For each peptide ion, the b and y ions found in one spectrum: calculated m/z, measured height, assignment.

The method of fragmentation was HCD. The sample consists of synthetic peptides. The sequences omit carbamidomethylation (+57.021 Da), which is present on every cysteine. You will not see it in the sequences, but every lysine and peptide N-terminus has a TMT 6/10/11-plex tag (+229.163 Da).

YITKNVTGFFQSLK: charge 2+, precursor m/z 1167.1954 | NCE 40
1) 376.276,100 "y1"
2) 393.234,89 "b1"
3) 489.360,34 "y2"
4) 506.318,35 "b2"
5) 576.392,40 "y3"
6) 607.365,24 "b3"
7) 704.450,18 "y4"
8) 741.940,14 "b9++"
9) 851.519,31 "y5"
10) 879.503,8 "b11++"
11) 964.623,29 "b4"
12) 998.587,14 "y6"
13) 1055.609,30 "y7"
14) 1078.666,75 "b5"
15) 1156.656,29 "y8"
16) 1177.734,20 "b6"
17) 1335.804,14 "b8"
18) 1369.768,11 "y10"
19) 1482.872,12 "b9"

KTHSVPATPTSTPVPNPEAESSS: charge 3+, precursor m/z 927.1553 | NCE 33
1) 193.082,4 "y2"
2) 280.114,4 "y3"
3) 413.271,2 "b3++"
4) 456.787,13 "b4++"
5) 480.194,4 "y5"
6) 506.321,39 "b5++"
7) 554.848,4 "b6++"
8) 587.428,4 "b1"
9) 590.366,19 "b7++"
10) 640.890,60 "b8++"
11) 688.476,2 "b2"
12) 689.416,2 "b9++"
13) 706.289,43 "y7"
14) 739.940,20 "b10++"
15) 783.456,15 "b11++"
16) 820.332,1 "y8"
17) 833.980,44 "b12++"
18) 882.506,6 "b13++"
19) 912.567,9 "b4"
20) 917.385,35 "y9"
21) 932.041,100 "b14++"
22) 1011.635,48 "b5"
23) 1037.589,16 "b16++"
24) 1113.506,5 "y11"
25) 1150.636,2 "b18++"
26) 1179.725,6 "b7"
27) 1186.155,1 "b19++"
28) 1214.554,1 "y12"
29) 1280.773,17 "b8"
30) 1478.873,1 "b10"
31) 1666.953,1 "b12"

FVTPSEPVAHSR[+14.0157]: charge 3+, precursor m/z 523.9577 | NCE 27
1) 189.135,2 "y1"
2) 207.116,2 "y3++"
3) 242.635,5 "y4++"
4) 276.167,4 "y2"
5) 292.169,2 "y5++"
6) 340.696,100 "y6++"
7) 377.239,2 "b1"
8) 405.217,3 "y7++"
9) 413.226,13 "y3"
10) 476.307,9 "b2"
11) 484.263,30 "y4"
12) 497.259,10 "y9++"
13) 577.355,43 "b3"
14) 583.331,13 "y5"
15) 647.853,1 "b10++"
16) 680.384,56 "y6"
17) 761.440,13 "b5"
18) 809.426,3 "y7"
19) 890.482,35 "b6"
20) 896.458,3 "y8"
21) 993.511,1 "y9"

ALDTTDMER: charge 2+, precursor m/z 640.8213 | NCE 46
1) 175.119,100 "y1"
2) 301.207,49 "b1"
3) 304.162,9 "y2"
4) 414.291,23 "b2"
5) 435.202,69 "y3"
6) 529.318,61 "b3"
7) 550.229,5 "y4"
8) 630.366,12 "b4"
9) 651.277,3 "y5"
10) 731.414,4 "b5"
11) 752.324,19 "y6"
12) 846.441,26 "b6"
13) 867.351,3 "y7"
14) 980.435,2 "y8"

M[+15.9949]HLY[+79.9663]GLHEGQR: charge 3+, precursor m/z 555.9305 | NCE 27
1) 175.119,23 "y1"
2) 313.654,100 "y5++"
3) 314.178,12 "b3++"
4) 360.199,50 "y3"
5) 398.707,13 "y7++"
6) 435.693,59 "b4++"
7) 464.203,58 "b5++"
8) 489.242,88 "y4"
9) 514.265,78 "b2"
10) 520.221,45 "y8++"
11) 520.746,50 "b6++"
12) 576.763,83 "y9++"
13) 589.275,47 "b7++"
14) 626.300,67 "y5"
15) 645.293,33 "y10++"
16) 653.796,58 "b8++"
17) 746.336,29 "b10++"
18) 796.406,38 "y7"
19) 1039.436,34 "y8"
20) 1040.484,27 "b6"

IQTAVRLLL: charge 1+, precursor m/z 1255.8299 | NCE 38
1) 343.254,52 "b1"
2) 471.313,65 "b2"
3) 514.371,11 "y4"
4) 572.361,62 "b3"
5) 613.440,9 "y5"
6) 643.398,100 "b4"
7) 684.477,10 "y6"
8) 742.466,62 "b5"
9) 898.567,40 "b6"
10) 913.583,5 "y8"
11) 1011.651,10 "b7"
12) 1124.735,12 "b8"

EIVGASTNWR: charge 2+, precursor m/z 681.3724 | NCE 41
1) 175.119,47 "y1"
2) 359.213,100 "b1"
3) 361.198,14 "y2"
4) 472.297,52 "b2"
5) 475.241,6 "y3"
6) 571.365,29 "b3"
7) 576.289,5 "y4"
8) 628.387,42 "b4"
9) 663.321,4 "y5"
10) 699.424,25 "b5"
11) 734.358,5 "y6"
12) 786.456,16 "b6"
13) 791.379,21 "y7"
14) 887.504,5 "b7"
15) 890.448,18 "y8"
16) 1001.547,8 "b8"
17) 1003.532,20 "y9"

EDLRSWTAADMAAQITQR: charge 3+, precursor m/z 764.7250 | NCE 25
1) 474.240,100 "b2"
2) 687.846,83 "b10++"
3) 753.366,17 "b11++"
4) 909.968,83 "y16++"
5) 918.483,33 "y8"

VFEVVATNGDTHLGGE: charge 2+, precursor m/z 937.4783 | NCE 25
1) 329.239,11 "b1"
2) 375.187,3 "y4"
3) 476.307,4 "b2"
4) 512.246,15 "y5"
5) 605.350,7 "b3"
6) 613.294,28 "y6"
7) 704.418,10 "b4"
8) 750.388,80 "b12++"
9) 785.342,4 "y8"
10) 803.486,14 "b5"
11) 806.930,100 "b13++"
12) 835.441,36 "b14++"
13) 863.952,31 "b15++"
14) 874.524,9 "b6"
15) 899.385,3 "y9"
16) 975.571,4 "b7"
17) 1000.433,6 "y10"
18) 1071.470,6 "y11"
19) 1089.614,3 "b8"
20) 1170.539,4 "y12"
21) 1261.663,14 "b10"
22) 1269.607,2 "y13"
23) 1362.710,6 "b11"
24) 1398.650,2 "y14"
25) 1545.718,2 "y15"

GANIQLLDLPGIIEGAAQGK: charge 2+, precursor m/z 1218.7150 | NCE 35
1) 287.192,3 "b1"
2) 358.229,7 "b2"
3) 376.276,34 "y1"
4) 433.297,20 "y2"
5) 472.272,24 "b3"
6) 561.356,15 "y3"
7) 585.356,23 "b4"
8) 632.393,17 "y4"
9) 635.372,3 "y11++"
10) 703.430,5 "y5"
11) 713.414,42 "b5"
12) 760.451,24 "y6"
13) 826.498,34 "b6"
14) 889.494,18 "y7"
15) 939.582,22 "b7"
16) 1002.578,16 "y8"
17) 1054.609,100 "b8"
18) 1167.693,46 "b9"
19) 1172.684,8 "y10"
20) 1269.736,82 "y11"
21) 1321.768,4 "b11"
22) 1382.820,29 "y12"
23) 1434.852,8 "b12"
24) 1497.847,15 "y13"
25) 1547.936,3 "b13"
26) 1610.932,14 "y14"
27) 1676.978,3 "b14"
28) 1724.016,9 "y15"
29) 1852.074,4 "y16"

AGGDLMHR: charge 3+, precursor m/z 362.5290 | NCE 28
1) 156.593,10 "y2++"
2) 175.119,21 "y1"
3) 222.113,8 "y3++"
4) 278.655,7 "y4++"
5) 301.207,4 "b1"
6) 312.178,50 "y2"
7) 358.229,5 "b2"
8) 415.250,19 "b3"
9) 443.218,51 "y3"
10) 530.277,100 "b4"
11) 556.302,6 "y4"
12) 643.361,20 "b5"
13) 774.402,3 "b6"
14) 785.372,1 "y7"

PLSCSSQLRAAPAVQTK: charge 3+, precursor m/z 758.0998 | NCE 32
1) 327.223,5 "b1"
2) 376.276,85 "y1"
3) 436.774,8 "y6++"
4) 440.307,53 "b2"
5) 477.323,84 "y2"
6) 527.339,35 "b3"
7) 585.861,5 "y9++"
8) 605.382,66 "y3"
9) 629.842,33 "b9++"
10) 642.404,4 "y10++"
11) 665.361,7 "b10++"
12) 687.370,40 "b4"
13) 700.880,12 "b11++"
14) 704.450,35 "y4"
15) 706.433,3 "y11++"
16) 749.406,7 "b12++"
17) 749.949,12 "y12++"
18) 774.402,31 "b5"
19) 784.924,22 "b13++"
20) 793.465,12 "y13++"
21) 834.459,17 "b14++"
22) 861.434,31 "b6"
23) 872.540,100 "y6"
24) 898.488,13 "b15++"
25) 916.996,25 "y15++"
26) 943.577,33 "y7"
27) 949.012,8 "b16++"
28) 973.538,13 "y16++"
29) 989.492,66 "b7"
30) 1014.615,29 "y8"
31) 1102.576,22 "b8"
32) 1258.677,5 "b9"
33) 1400.752,5 "b11"
34) 1568.842,4 "b13"
35) 1667.910,5 "b14"
36) 1832.985,4 "y15"